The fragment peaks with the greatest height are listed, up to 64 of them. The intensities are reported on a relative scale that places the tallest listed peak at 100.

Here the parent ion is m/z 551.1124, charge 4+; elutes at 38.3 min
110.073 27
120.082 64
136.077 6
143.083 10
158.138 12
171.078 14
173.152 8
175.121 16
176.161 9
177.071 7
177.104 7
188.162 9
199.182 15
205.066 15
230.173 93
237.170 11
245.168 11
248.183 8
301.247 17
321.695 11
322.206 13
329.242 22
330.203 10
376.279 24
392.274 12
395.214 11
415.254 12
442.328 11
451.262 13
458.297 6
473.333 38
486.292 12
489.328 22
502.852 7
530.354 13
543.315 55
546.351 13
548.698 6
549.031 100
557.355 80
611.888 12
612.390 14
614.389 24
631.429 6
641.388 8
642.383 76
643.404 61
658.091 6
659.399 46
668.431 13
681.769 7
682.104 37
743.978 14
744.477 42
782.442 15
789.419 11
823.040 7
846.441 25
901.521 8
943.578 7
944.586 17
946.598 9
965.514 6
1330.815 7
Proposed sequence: [+229.1629]-VLDPEGK[+229.1629]GTIK[+229.1629]K[+229.1629]
Match confidence: 0.90
Modified residues: a TMT 6/10/11-plex tag on the N-terminus, a TMT 6/10/11-plex tag on K7, a TMT 6/10/11-plex tag on K11 and a TMT 6/10/11-plex tag on K12
Chemical formula: C89[13C]16H181N19[15N]4O26
Calculated mass: 2200.3966 Da
Intensity explained: 28%
Order taken from the database: P4-K7, G8-K11
Assigned peaks: 230.173 -> tag ion, 301.247 -> a1, 329.242 -> b1, 376.279 -> y1, 442.328 -> b2, 502.852 -> y5 2+, 549.031 -> y9 3+, 557.355 -> b3, 641.388 -> int. PEGK[+229.1629], 823.040 -> y9 2+

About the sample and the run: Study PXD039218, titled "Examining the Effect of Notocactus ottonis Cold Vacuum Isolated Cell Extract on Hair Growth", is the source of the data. Sample conditions: organism: Mus musculus; material: skin; treatment: vehicle (propylene glycol, ethanol, water); time: 1 week; fraction: 4. Digestion enzyme: trypsin. How were the spectra acquired? On Q Exactive, using HCD.